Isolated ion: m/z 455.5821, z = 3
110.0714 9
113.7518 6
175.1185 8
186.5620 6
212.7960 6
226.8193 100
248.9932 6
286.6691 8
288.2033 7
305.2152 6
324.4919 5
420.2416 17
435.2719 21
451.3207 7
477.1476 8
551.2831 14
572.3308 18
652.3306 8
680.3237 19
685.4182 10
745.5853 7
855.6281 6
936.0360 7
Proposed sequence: [TMTpro]-DMELHFLR
Reliability: 0.99
Could also be: none in contention
Elemental formula: C55[13C]7H98N14[15N]2O16S | Monoisotopic mass: 1363.7243 Da | Precursor mass error: +0.1 ppm | Explained intensity: 47% | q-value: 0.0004 | Protein: Uncharacterized protein (Bd2047, Q6MLG4) | Location: 204-211 | Protein's organism: Bdellovibrio bacteriovorus | Observed mass: 1363.724 Da
Identified fragments: 110.0714 is immonium H; 175.1185 is y1; 286.6691 is y4^2+; 288.2033 is y2; 305.2152 is whole tag; 420.2416 is b1; 435.2719 is y3; 551.2831 is b2; 572.3308 is y4; 652.3306 is a3; 680.3237 is b3; 685.4182 is y5

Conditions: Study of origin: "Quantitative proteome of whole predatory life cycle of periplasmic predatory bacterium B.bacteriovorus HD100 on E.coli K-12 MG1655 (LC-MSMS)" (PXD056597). Sample: Bdellovibrio bacteriovorus HD100. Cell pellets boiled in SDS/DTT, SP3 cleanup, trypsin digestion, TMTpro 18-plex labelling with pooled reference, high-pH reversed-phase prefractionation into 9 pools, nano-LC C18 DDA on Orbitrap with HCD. Sample details: strain: HD100 and K-12 MG1655; material: cell pellet; genotype: wild type; medium: Ca/HEPES buffer. Proteolytic enzyme: trypsin. Acquisition was done on Orbitrap Fusion Lumos.